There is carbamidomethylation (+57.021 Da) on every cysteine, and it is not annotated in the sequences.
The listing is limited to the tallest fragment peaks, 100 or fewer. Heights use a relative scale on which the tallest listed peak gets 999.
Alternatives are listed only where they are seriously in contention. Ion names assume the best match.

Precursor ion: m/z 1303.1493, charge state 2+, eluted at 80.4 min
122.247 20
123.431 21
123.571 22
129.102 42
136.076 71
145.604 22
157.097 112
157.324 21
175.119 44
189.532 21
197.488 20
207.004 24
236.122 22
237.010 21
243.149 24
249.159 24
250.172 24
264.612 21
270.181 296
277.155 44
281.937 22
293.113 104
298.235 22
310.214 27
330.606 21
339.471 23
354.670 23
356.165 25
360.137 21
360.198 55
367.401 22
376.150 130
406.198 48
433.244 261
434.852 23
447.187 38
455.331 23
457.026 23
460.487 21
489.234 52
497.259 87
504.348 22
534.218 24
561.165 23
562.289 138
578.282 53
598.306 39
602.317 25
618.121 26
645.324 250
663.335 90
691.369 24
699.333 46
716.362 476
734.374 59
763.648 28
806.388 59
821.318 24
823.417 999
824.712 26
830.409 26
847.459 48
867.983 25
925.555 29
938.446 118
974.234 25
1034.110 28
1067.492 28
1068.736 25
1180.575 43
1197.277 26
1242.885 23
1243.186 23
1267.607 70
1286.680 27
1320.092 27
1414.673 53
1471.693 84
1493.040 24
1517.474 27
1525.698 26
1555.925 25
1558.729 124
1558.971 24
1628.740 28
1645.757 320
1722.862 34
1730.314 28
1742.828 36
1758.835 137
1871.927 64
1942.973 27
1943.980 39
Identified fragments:
- y7, 823.417
- b6-H2O, 716.362
- y15, 1645.757
- b2, 270.181
- b3, 433.244
- b5-H2O, 645.324
- b4, 562.289
- y16, 1758.835
- y14, 1558.729
- y8, 938.446
- b1, 157.097
- internal YE, 293.113
- b5, 663.335
- y4, 497.259
- y13, 1471.693
- imm Y, 136.076
- y11, 1267.607
- y17, 1871.927
- y7-NH3, 806.388
- b6, 734.374
- y3, 360.198
- y12, 1414.673
- internal LYE, 406.198
- b7, 847.459
- y12-NH3^2+, 699.333
- y1, 175.119
- internal LY, 277.155
- y10, 1180.575
- a1, 129.102
- y5, 598.306
- y18 isotope, 1943.980
- y15-NH3, 1628.740
- y9, 1067.492
- y18, 1942.973
- internal LY-CO, 249.159
Call: [Carbamyl]-LLYETALLSSGFSLEDPQTHANR
Confidence in the match: 0.99
Formula: C114H177N31O39 | Calculated mass: 2604.2820 Da | Backbone bonds with an ion: 20 of 22 | Protein match: Heat shock protein HSP 90-alpha (HSP90AA1, P07900) | Taxon: Homo sapiens | Observed mass: 2604.284 Da | Residues the ladder does not order: P17-Q18, A21-N22

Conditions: Organism(s): Homo sapiens. Experimental condition: clinical group: histologically normal; time: adult; material: CD4+ T cells; extract: basic reversed-phase peptide fractionation; method: basic reversed-phase fractionation, LTQ Orbitrap Elite; fraction: 01. Fragmentation | HCD.